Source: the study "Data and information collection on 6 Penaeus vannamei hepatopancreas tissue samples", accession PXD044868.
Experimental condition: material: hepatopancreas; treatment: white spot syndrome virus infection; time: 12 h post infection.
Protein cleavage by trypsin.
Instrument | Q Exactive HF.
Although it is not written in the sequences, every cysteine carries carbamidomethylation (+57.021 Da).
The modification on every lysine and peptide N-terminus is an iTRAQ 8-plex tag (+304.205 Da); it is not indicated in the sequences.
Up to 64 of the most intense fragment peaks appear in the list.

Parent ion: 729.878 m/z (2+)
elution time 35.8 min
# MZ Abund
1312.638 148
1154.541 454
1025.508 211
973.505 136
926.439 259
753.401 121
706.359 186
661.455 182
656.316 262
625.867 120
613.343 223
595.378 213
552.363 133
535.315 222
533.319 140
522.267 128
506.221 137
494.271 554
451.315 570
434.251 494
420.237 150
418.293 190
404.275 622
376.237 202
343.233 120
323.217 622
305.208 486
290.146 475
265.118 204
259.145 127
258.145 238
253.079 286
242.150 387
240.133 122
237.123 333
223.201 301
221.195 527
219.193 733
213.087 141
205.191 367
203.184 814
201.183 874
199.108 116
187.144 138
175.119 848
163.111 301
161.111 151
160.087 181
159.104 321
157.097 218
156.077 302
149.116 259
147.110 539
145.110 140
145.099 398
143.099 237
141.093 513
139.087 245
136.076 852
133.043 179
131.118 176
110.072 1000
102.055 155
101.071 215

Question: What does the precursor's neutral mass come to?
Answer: 1457.741 Da [(m/z − 1.00728) × 2].

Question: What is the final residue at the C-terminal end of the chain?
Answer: That is arginine (R).

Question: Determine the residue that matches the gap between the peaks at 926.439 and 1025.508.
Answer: Spacing 99.069 -> valine (V), residue mass 99.068.

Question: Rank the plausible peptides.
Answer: EVGYPDAFTR, probability 0.99

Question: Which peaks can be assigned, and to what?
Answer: imm. E (102.055) | imm. Y (136.076) | y1 (175.119) | y2-NH3 (259.145) | b1 (434.251) | y4 (494.271) | b2 (533.319) | y6 (706.359) | b4 (753.401) | y8 (926.439) | y9 (1025.508)

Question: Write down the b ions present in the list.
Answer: b1, b2 and b4.